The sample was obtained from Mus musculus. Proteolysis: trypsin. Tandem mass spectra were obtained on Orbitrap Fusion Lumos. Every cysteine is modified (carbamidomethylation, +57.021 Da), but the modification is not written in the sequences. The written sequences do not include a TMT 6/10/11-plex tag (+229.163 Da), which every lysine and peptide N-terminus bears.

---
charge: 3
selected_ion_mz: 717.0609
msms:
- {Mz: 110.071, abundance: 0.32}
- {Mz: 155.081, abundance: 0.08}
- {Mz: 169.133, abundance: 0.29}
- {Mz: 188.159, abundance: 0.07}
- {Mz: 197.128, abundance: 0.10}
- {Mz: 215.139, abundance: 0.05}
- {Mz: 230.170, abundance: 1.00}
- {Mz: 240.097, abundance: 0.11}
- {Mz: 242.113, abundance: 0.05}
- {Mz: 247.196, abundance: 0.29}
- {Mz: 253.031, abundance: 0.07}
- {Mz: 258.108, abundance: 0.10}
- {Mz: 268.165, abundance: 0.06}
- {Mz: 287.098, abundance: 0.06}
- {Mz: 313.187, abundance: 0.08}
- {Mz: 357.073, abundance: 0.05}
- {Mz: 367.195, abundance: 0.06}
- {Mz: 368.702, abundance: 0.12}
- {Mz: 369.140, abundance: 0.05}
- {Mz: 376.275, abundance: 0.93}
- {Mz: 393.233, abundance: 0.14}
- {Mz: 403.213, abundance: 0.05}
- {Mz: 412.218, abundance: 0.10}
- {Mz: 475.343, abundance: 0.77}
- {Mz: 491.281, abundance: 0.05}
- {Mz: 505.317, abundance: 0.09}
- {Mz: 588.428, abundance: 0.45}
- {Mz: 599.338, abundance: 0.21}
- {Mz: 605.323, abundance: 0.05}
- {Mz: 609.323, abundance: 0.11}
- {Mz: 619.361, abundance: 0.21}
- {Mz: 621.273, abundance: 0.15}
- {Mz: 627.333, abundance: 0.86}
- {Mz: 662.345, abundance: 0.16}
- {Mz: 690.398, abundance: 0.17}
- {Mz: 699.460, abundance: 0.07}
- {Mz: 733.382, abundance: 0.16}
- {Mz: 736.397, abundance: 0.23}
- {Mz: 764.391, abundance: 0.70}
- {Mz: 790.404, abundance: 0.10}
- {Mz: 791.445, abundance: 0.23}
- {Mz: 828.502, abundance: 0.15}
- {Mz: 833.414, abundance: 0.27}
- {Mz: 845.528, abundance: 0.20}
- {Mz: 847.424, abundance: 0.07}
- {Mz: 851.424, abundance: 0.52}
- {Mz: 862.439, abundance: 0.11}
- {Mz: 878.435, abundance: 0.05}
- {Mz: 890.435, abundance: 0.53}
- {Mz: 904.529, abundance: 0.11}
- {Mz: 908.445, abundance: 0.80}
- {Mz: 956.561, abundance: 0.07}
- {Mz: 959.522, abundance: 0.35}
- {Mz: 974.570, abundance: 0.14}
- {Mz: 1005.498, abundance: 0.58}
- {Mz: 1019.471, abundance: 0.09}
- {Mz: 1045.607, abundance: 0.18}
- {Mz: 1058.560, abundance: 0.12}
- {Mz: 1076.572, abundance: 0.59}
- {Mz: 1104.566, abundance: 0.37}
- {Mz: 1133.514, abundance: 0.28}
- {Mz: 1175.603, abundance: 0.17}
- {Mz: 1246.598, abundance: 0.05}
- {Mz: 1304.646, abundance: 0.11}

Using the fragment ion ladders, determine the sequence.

In neutral form, the 3+ precursor at m/z 717.0609 has a mass of 2148.161 Da.

y series (read from the C-terminus; start 19.018, water plus a proton):
y1 376.275: +357.257 = K(+229.16)
y2 475.343: +99.068 = V
y3 588.428: +113.085 = L/I
y5 845.528: +257.100 = a gap that may be A + W, or C(+57.02) + P, or E + Q (this step gives no order)
y6 974.570: +129.042 = E
y7 1045.607: +71.037 = A
Gap between the last y ion and the whole peptide (MH+): 1103.56 = an open gap

Start at 1.007 (a proton) and follow the b series from the N-terminus:
b1 393.233: +392.226 = Y with the terminal +229.16
b3 627.333: +234.100 = a gap that may be A + Y, or F + S, or H + P (this step gives no order)
b4 764.391: +137.058 = H
b5 851.424: +87.033 = S
b6 908.445: +57.021 = G
b7 1005.498: +97.053 = P
b8 1104.566: +99.068 = V
b9 1175.603: +71.037 = A
b10 1304.646: +129.043 = E

So far the sequence reads Y<234.100>HSGPVAE<257.100>LVK, with masses in place of the unread parts. Read L as L or I.

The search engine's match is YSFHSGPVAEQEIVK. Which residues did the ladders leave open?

SF accounts for the 234.100 gap (calc. 234.100).
QE accounts for the 257.100 gap (calc. 257.101).
Its calculated mass is 2148.162 Da, and the precursor gives 2148.161.

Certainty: confident, 99%
Identified fragments:
110.071	immonium H
155.081	int(GP)
169.133	int(PV-CO)
197.128	int(PV)
230.170	whole tag
240.097	int(EQ-H2O)
242.113	int(SGP)
258.108	int(EQ)
268.165	int(PVA)
376.275	y1
393.233	b1
475.343	y2
588.428	y3
599.338	a3
609.323	b3-H2O
627.333	b3
699.460	y4-H2O
736.397	a4
764.391	b4
828.502	y5-NH3
833.414	b5-H2O
845.528	y5
851.424	b5
890.435	b6-H2O
908.445	b6
956.561	y6-H2O
974.570	y6
1005.498	b7
1045.607	y7
1076.572	a8
1104.566	b8
1175.603	b9
1304.646	b10